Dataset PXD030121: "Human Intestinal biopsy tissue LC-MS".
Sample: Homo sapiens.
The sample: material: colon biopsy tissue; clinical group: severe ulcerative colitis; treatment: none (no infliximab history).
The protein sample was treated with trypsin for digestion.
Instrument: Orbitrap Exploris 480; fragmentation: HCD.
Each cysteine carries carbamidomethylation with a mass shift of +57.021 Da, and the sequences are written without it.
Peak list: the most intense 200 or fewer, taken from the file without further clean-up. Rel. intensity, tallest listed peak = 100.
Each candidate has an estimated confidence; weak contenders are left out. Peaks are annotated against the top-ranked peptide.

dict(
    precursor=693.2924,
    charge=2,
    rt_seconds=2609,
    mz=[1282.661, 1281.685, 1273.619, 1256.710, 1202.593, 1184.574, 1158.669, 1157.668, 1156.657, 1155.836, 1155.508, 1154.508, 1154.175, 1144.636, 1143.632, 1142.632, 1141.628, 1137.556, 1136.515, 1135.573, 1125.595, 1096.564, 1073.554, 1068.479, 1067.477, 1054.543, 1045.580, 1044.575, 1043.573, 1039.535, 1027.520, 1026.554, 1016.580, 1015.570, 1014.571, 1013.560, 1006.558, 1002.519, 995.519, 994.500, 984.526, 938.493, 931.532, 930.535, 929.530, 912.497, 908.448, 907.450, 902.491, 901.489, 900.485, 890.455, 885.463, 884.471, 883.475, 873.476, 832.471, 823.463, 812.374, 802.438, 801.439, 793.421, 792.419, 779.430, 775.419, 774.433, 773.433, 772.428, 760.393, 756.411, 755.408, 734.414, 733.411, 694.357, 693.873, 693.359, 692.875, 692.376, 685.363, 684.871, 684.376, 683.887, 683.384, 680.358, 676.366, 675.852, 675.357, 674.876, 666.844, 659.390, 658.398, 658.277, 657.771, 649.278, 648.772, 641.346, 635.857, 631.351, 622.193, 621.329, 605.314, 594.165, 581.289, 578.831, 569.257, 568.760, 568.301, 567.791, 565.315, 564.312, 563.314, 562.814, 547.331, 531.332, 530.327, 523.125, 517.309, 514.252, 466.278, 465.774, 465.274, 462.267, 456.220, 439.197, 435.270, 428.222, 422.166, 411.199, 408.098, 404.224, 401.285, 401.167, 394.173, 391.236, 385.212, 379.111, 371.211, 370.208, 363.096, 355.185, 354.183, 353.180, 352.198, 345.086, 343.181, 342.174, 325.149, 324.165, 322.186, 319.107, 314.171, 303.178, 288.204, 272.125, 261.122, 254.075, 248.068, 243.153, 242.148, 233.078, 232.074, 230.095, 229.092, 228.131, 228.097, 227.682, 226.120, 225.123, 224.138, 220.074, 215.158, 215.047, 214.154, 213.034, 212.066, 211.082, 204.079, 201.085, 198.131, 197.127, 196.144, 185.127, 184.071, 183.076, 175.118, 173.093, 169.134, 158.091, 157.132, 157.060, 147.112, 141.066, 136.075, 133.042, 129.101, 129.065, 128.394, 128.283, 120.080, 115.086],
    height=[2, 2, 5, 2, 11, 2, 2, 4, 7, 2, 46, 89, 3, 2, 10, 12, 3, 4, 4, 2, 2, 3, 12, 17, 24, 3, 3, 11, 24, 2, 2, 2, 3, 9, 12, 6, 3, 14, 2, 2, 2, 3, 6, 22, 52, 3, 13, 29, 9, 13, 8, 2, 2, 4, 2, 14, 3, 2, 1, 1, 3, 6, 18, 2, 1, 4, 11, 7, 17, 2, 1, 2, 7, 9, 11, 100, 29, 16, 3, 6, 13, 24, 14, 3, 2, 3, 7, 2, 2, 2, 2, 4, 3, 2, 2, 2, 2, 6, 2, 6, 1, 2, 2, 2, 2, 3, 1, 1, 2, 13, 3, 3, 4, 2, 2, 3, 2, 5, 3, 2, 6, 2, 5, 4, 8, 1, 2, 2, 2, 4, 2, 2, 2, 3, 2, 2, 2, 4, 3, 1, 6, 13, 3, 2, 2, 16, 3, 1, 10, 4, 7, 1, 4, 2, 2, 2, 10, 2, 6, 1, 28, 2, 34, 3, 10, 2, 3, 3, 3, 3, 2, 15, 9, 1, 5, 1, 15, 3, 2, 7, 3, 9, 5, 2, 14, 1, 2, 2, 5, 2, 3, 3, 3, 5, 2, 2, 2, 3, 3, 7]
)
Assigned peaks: [(175.118, "y1"), (322.186, "y2"), (435.270, "y3"), (564.312, "y4"), (792.419, "y6"), (907.450, "y7"), (1067.477, "y8"), (1154.508, "y9"), (657.771, "y10++"), (232.074, "b2"), (319.107, "b3"), (594.165, "b5"), (158.091, "y1-NH3"), (648.772, "y10-H2O++"), (204.079, "a2"), (345.086, "internal SCD-H2O"), (363.096, "internal SCD"), (408.098, "internal CSC"), (523.125, "internal CSCD"), (120.080, "imm. F"), (133.042, "imm. C(cam)"), (233.078, "b2 isotope"), (565.315, "y4 isotope"), (649.278, "y10-H2O++ isotope"), (658.277, "y10++ isotope"), (793.421, "y6 isotope"), (908.448, "y7 isotope"), (1068.479, "y8 isotope"), (1155.508, "y9 isotope")]
Call: ACSCDVEEIFR 99%
Chemical formula: C56H88N16O21S2; Error: -3.5 ppm; Matched intensity: 27%; Backbone bonds with an ion: 9 of 10; Source protein: Caspase-1 (CASP1, P29466); Position in protein: 361-371; Termini: one end was not made by the enzyme